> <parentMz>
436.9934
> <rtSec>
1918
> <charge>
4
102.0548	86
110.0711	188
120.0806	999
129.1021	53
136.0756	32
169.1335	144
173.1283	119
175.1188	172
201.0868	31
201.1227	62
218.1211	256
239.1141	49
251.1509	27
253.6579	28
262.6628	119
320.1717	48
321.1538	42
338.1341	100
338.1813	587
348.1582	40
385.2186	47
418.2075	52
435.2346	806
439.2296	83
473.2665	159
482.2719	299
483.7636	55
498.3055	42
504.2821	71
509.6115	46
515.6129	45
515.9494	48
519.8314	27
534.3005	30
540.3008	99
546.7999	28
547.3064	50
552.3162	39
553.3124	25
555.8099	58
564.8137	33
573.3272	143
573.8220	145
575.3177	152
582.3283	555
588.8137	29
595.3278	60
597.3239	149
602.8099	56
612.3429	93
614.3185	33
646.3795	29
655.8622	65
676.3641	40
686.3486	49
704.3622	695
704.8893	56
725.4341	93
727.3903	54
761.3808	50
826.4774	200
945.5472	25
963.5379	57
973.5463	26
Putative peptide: SLHTLNIRLDFPYR
Reliability: 99%
Elemental formula: C80H125N23O21
Mass error: +1.4 ppm
Intensity explained: 62%
Bond coverage: 10 of 13
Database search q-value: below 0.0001
Protein: 3-dehydroquinate synthase (Amuc_0671, B2UPX3)
Location: 2-15
Precursor neutral mass: 1743.944 Da
What each peak is: y1+ (175.12); y3+ (435.23); y3++ (218.12); y7++ (483.76); y8++ (540.30); y9++ (597.32); y12+++ (515.61); y13+++ (553.31); b2+ (201.12); b3+ (338.18); b4+ (439.23); b5+ (552.32); b10++ (582.33); b11++ (655.86); y2-NH3+ (321.15); y3-NH3+ (418.21); y9-NH3++ (588.81); b3-H2O+ (320.17); b5-H2O+ (534.30); b10-H2O++ (573.33); b10-NH3++ (573.82); a2+ (173.13); int HT (239.11); int LH (251.15); int RLD (385.22); int IRLD (498.31); imm. H (110.07); imm. F (120.08); imm. Y (136.08); y12+++ 13C (515.95)

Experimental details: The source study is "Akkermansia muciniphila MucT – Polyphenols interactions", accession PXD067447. The sample is from Akkermansia muciniphila ATCC BAA-835. The peptides result from digestion with trypsin. Tandem mass spectra were obtained on Orbitrap Exploris 480 by means of HCD fragmentation.